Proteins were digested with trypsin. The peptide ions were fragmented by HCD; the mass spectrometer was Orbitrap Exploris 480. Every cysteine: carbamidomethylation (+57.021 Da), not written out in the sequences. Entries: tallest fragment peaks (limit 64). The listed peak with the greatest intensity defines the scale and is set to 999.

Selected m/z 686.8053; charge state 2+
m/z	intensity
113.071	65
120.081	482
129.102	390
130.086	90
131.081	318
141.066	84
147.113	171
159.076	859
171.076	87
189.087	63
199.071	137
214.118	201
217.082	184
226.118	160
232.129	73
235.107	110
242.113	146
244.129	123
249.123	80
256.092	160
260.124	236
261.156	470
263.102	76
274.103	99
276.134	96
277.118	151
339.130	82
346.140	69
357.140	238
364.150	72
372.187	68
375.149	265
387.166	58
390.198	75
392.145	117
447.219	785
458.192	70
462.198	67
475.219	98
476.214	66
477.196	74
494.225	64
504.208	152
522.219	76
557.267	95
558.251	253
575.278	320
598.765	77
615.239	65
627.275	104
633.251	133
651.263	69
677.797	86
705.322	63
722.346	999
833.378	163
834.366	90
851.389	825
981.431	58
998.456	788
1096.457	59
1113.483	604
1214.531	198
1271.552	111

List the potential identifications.
TGTDFEFQGENK
Posterior probability: 99%

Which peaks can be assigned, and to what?
147.113,y1
261.156,y2
390.198,y3
447.219,y4
575.278,y5
722.346,y6
851.389,y7
998.456,y8
1113.483,y9
1214.531,y10
1271.552,y11
159.076,b2
260.124,b3
375.149,b4
522.219,b5
651.263,b6
129.102,y1-H2O
130.086,y1-NH3
244.129,y2-NH3
372.187,y3-H2O
557.267,y5-H2O
558.251,y5-NH3
705.322,y6-NH3
833.378,y7-H2O
834.366,y7-NH3
981.431,y8-NH3
1096.457,y9-NH3
598.765,y10-H2O++
627.275,y11-H2O++
141.066,b2-H2O
242.113,b3-H2O
357.140,b4-H2O
504.208,b5-H2O
633.251,b6-H2O
131.081,a2
232.129,a3
494.225,a5
677.797,p-H2O++
189.087,int. TD-CO
199.071,int. TD-H2O
217.082,int. TD
235.107,int. DF-CO
249.123,int. FE-CO
256.092,int. GTD-H2O
263.102,int. DF
274.103,int. GTD
276.134,int. FQ
277.118,int. FE
346.140,int. TDF-H2O
364.150,int. TDF
392.145,int. DFE
462.198,int. EFQG
120.081,imm. F

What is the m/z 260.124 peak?
The identity of the m/z 260.124 peak is b3: the first 3 residues (TGT), charge 1+.

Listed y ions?
y1, y2, y3, y4, y5, y6, y7, y8, y9, y10 and y11.